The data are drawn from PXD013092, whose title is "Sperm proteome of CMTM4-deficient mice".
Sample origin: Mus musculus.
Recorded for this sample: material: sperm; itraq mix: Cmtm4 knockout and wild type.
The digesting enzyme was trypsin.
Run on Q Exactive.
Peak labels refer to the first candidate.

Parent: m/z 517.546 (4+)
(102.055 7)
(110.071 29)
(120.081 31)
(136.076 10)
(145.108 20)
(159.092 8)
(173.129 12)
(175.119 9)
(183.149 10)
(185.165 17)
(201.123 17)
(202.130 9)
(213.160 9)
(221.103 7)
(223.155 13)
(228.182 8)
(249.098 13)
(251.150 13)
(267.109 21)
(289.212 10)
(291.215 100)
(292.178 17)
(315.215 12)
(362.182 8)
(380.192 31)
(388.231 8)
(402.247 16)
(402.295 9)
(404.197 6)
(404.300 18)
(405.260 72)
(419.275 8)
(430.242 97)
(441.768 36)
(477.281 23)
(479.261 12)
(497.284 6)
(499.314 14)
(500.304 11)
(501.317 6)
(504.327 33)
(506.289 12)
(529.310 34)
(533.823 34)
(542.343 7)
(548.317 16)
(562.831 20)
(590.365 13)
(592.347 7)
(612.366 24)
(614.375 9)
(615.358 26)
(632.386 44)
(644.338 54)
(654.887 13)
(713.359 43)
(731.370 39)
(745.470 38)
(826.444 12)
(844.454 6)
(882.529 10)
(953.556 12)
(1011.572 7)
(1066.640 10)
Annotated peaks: [(102.055, "Imm-E"), (110.071, "Imm-H"), (145.108, "whole tag"), (173.129, "internal SL-CO"), (185.165, "internal LV-CO"), (201.123, "internal SL"), (202.130, "b1"), (213.160, "internal LV"), (223.155, "internal HI-CO"), (249.098, "internal EH-H2O"), (251.150, "internal HI"), (267.109, "internal EH"), (291.215, "y1"), (315.215, "b2"), (362.182, "internal IEH-H2O"), (380.192, "internal IEH"), (388.231, "y2-NH3"), (402.247, "a3"), (405.260, "y2"), (430.242, "b3"), (441.768, "y6++"), (479.261, "internal VIEH"), (497.284, "y7-H2O++"), (501.317, "a4"), (504.327, "y3"), (506.289, "y7++"), (529.310, "b4"), (562.831, "y8++"), (612.366, "y9++"), (614.375, "y4-H2O"), (615.358, "y4-NH3"), (632.386, "y4"), (644.338, "b5"), (713.359, "b6-H2O"), (731.370, "b6"), (745.470, "y5"), (826.444, "b7-H2O"), (844.454, "b7"), (882.529, "y6"), (1011.572, "y7")]
Rank 1: (+144.10)-GLDVDSLVIEHIQVNK(+144.10) - 99%
Explained intensity: 76%; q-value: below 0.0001; Protein: Large ribosomal subunit protein uL22 (Rpl17, Q9CPR4); Organism: Mus musculus